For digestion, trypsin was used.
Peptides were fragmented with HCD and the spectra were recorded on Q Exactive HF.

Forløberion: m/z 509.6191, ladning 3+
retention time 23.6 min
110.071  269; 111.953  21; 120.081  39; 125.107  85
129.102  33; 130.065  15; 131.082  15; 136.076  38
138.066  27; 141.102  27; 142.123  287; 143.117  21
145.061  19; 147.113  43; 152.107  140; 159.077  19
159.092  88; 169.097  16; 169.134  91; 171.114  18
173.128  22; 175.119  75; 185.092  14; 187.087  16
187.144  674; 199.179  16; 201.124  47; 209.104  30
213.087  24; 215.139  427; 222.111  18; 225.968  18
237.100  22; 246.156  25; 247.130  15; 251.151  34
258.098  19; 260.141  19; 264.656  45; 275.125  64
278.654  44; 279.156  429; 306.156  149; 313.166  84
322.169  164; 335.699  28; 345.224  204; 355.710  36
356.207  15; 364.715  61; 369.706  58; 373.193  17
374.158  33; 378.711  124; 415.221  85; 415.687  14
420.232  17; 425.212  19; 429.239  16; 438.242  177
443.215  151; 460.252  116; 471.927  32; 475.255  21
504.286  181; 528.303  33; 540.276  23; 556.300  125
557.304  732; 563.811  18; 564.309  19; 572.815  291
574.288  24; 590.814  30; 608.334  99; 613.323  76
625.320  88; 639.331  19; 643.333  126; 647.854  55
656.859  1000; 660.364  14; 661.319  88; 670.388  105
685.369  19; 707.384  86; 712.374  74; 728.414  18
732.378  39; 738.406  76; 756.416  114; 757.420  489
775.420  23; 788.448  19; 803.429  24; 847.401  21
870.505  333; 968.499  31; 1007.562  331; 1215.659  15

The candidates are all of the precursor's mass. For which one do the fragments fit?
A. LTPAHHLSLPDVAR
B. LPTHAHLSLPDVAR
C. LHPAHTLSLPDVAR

Candidate A.

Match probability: 99%
Explained peaks:
- y1, 175.119
- y2, 246.156
- y3, 345.224
- y4, 460.252
- y5, 557.304
- y5²⁺, 279.156
- y6, 670.388
- y6²⁺, 335.699
- y7, 757.420
- y8, 870.505
- y9, 1007.562
- y9²⁺, 504.286
- y10²⁺, 572.815
- y11, 1215.659
- y11²⁺, 608.334
- y12²⁺, 656.859
- y12³⁺, 438.242
- y13²⁺, 707.384
- y13³⁺, 471.927
- b2, 215.139
- b8²⁺, 429.239
- y5-NH3, 540.276
- y10-H2O²⁺, 563.811
- y12-H2O²⁺, 647.854
- b6-H2O, 639.331
- b8-H2O²⁺, 420.232
- a2, 187.144
- internal PA-CO, 141.102
- internal VA-CO, 143.117
- internal PA, 169.097
- internal VA, 171.114
- internal LS-CO, 173.128
- internal PD-CO, 185.092
- internal LS, 201.124
- internal AH, 209.104
- internal PD, 213.087
- internal HH-CO, 247.130
- internal HL, 251.151
- internal HH, 275.125
- internal PAH, 306.156
- internal PAHH, 443.215
- internal PAHHL, 556.300
- internal PAHHLS, 643.333
- H immonium, 110.071
- y10-H2O²⁺+i, 564.309